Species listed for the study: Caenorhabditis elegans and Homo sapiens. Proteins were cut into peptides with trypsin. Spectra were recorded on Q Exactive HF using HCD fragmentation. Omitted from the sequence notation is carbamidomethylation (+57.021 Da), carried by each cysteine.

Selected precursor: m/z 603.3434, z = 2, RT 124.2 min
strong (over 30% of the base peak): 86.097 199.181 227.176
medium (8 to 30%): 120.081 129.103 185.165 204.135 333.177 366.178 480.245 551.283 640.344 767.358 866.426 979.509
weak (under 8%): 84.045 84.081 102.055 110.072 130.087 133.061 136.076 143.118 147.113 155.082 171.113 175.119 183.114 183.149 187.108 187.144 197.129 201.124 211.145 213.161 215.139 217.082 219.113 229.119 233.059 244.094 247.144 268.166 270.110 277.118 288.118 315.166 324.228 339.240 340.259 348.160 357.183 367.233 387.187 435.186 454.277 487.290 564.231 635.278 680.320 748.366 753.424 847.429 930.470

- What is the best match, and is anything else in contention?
  LLIVSEAFEGK
Confidence in the match: very high

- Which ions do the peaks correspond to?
  immonium E-H2O 84.045 | immonium K-NH3 84.081 | immonium L/I 86.097 | immonium E 102.055 | immonium F 120.081 | y1-H2O+ 129.103 | y1-NH3+ 130.087 | y1+ 147.113 | int(IV-CO) 185.165 | y2-NH3+ 187.108 | a2+ 199.181 | y2+ 204.135 | int(IV) 213.161 | int(SE) 217.082 | int(AF) 219.113 | b2+ 227.176 | int(SEA-H2O) 270.110 | int(FE) 277.118 | int(SEA) 288.118 | y3-H2O+ 315.166 | y3+ 333.177 | b3+ 340.259 | int(VSEA) 387.187 | int(SEAF) 435.186 | y4+ 480.245 | y5+ 551.283 | y6+ 680.320 | y7+ 767.358 | y8+ 866.426 | y9+ 979.509